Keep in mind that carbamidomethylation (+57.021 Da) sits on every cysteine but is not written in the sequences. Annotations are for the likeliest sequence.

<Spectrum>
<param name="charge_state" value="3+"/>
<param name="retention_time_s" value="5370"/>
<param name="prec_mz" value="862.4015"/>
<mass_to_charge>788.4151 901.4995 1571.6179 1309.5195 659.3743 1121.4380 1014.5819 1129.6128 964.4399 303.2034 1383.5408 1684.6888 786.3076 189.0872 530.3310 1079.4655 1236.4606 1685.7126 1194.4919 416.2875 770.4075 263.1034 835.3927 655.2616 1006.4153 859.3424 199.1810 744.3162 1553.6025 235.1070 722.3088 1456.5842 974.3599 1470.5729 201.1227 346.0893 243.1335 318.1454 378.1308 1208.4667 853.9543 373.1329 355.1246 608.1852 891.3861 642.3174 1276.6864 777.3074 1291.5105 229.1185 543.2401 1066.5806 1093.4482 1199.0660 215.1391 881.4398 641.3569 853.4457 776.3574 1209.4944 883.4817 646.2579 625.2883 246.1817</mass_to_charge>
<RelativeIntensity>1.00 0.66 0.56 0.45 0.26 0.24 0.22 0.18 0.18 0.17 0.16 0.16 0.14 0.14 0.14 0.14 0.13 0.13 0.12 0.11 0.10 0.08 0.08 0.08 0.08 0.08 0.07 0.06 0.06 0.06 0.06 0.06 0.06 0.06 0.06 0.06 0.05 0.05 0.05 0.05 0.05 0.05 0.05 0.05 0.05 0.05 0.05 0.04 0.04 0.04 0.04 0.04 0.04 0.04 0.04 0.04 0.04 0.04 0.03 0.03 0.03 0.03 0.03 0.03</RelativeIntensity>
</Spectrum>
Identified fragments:
246.1817	y_2+ +VK
303.2034	y_3+ +G
416.2875	y_4+ +L
530.3310	y_5+ +N
659.3743	y_6+ +E
788.4151	y_7+ +E
901.4995	y_8+ +I
1014.5819	y_9+ +L
1129.6128	y_10+ +D
1276.6864	y_11+ +F
1199.0660	y_20++
189.0872	b_2+ +TS
722.3088	b_6+
835.3927	b_7+ +L
964.4399	b_8+ +E
1079.4655	b_9+ +D
1194.4919	b_10+ +D
1309.5195	b_11+ +D
655.2616	b_11++
1456.5842	b_12+ +F
1571.6179	b_13+ +D
786.3076	b_13++
1684.6888	b_14+ +L
641.3569	y_6-H2O+
770.4075	y_7-H2O+
883.4817	y_8-H2O+
318.1454	b_3-H2O+
1291.5105	b_11-H2O+
646.2579	b_11-H2O++
1553.6025	b_13-H2O+
777.3074	b_13-H2O++
201.1227	internal DL-CO
215.1391	internal LE-CO
229.1185	internal DL
235.1070	internal SF
243.1335	internal LE
263.1034	internal FD
346.0893	internal DDD
355.1246	internal EEN-H2O
373.1329	internal EEN
378.1308	internal FDD
Possible identities: {"TSFDDRLEDDDFDLIEENLGVK": "very strong, 99%"}
Formula: C111H169N27O44
Calculated monoisotopic mass: 2584.1817 Da
Error: +0.4 ppm
Backbone bonds with an ion: 16 of 21
Protein match: Transcription elongation factor SPT6 (SUPT6H, Q7KZ85)
Species: Homo sapiens
Neutral mass: 2584.183 Da
Residues whose order the peaks leave open: T1-S2, F3-R6, V21-K22

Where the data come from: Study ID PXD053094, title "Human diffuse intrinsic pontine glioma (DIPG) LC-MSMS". Sample from Homo sapiens. The study examines how H3.3K27M oncohistones drive CREB5/ID1 expression to sustain stem-like states in diffuse intrinsic pontine glioma cells, and how CREB5 cooperates with BRG1. Flag-tag immunoprecipitation coupled with mass spectrometry was used to identify interaction partners of a Flag-tagged bait, compared with an empty-vector control. The sample: material: anti-Flag immunoprecipitate from whole-cell lysate; extract: Flag affinity pull-down, SDS-PAGE gel bands. The digest was prepared with trypsin. Acquisition: HCD on Q Exactive HF.